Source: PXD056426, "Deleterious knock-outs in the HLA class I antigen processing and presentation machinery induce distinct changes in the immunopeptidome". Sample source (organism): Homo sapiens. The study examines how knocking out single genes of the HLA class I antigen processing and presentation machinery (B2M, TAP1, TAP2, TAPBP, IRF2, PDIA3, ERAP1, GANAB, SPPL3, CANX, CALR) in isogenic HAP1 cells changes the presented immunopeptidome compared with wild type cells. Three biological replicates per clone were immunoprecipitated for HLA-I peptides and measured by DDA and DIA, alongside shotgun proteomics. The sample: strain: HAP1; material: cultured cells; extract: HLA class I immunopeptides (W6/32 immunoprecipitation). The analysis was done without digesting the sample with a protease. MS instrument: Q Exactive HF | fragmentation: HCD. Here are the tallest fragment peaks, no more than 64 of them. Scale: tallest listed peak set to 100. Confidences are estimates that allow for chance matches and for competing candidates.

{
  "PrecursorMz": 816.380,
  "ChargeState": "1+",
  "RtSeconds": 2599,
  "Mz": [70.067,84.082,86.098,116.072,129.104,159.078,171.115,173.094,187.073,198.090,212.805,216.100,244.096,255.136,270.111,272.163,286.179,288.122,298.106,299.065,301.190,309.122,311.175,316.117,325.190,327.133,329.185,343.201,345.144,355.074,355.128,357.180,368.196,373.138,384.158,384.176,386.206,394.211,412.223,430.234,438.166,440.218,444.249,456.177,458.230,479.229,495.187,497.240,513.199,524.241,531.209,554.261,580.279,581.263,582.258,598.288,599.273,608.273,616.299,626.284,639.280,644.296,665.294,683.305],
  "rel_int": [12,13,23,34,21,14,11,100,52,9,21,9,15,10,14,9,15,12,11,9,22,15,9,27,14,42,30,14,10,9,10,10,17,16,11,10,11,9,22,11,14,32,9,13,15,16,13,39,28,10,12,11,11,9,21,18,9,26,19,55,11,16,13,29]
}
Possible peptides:
* GEEGTGLGP [fairly confident, 95%]
Mods: none; Backbone bonds with an ion: 7 of 8; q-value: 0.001; Order not fixed by the main ion series: G1-E2
Assignments:
116.072  y1
173.094  y2
286.179  y3
343.201  y4
444.249  y5
187.073  b2
316.117  b3
373.138  b4
531.209  b6
644.296  b7
325.190  y4-H2O
355.128  b4-H2O
456.177  b5-H2O
513.199  b6-H2O
626.284  b7-H2O
683.305  b8-H2O
159.078  a2
288.122  a3
345.144  a4
616.299  a7
171.115  internal GL
198.090  internal GTG-H2O
216.100  internal GTG
272.163  internal TGL
329.185  internal GTGL
70.067  imm(P)
86.098  imm(L/I)